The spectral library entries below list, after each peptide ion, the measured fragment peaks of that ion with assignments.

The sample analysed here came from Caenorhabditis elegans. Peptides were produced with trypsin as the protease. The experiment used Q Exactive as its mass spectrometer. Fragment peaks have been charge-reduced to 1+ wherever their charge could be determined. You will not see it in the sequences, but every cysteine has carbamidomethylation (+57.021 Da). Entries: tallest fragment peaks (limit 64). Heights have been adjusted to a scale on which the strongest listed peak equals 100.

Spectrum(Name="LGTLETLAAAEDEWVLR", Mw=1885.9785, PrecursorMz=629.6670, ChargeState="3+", productMz=np.array([141.34,152.06,159.09,175.12,188.66,288.20,314.20,324.46,327.20,387.27,497.20,542.18,573.35,702.40,791.34,817.42,928.44,946.48,1017.49,1067.02,1426.65,1469.43,1715.04,1767.23]), intensity=np.array([20,55,54,49,24,37,20,24,21,21,54,27,29,43,24,100,28,40,28,26,28,26,29,42]), ion=["","","W immonium","y1","","y2","","","int. LAAA","y3","","","y4","y5","","y6","y7-H2O","y7","y8","","","","",""])
Conf.: 0.99

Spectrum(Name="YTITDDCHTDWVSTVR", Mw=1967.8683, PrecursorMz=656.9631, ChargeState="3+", productMz=np.array([142.12,152.06,158.09,159.09,175.12,183.11,183.15,187.14,192.10,197.13,202.09,215.14,217.08,230.08,237.12,247.11,265.12,274.19,298.10,312.15,360.19,372.22,375.24,397.24,433.23,457.25,462.27,492.14,541.77,560.27,561.34,601.21,621.88,629.19,659.35,714.29,736.81,744.42,747.41,760.43,775.33,788.33,822.41,834.87,862.44,865.45,889.47,963.49,1002.55,1100.55,1221.05,1242.56,1260.58,1375.60,1375.62,1490.63,1490.65,1573.68,1591.68,1686.76,1704.76,1788.80,1805.81]), intensity=np.array([1,7,3,2,17,2,8,23,65,1,9,9,2,3,67,27,36,4,7,8,4,3,3,2,9,2,35,3,2,7,16,2,1,3,3,1,4,2,32,7,1,2,2,2,25,11,7,55,2,28,2,12,26,22,3,28,2,29,100,24,76,7,30]), ion=["","","y1-NH3","W immonium","y1","","","int. TI-CO","","int. TI-H2O","","int. TI","int. TD","","a2","b2-H2O","b2","y2","int. CH","","b3-H2O","","y3","","","","y4","int. TDDC","y9-H2O(2+)","","y5","","","","","","y12-H2O(2+)","","y6","","","","","","y7","","","y8","","y9","","y10-H2O","y10","y11","","y12","","y13-H2O","y13","y14-H2O","y14","y15-NH3","y15"])
Conf.: 0.99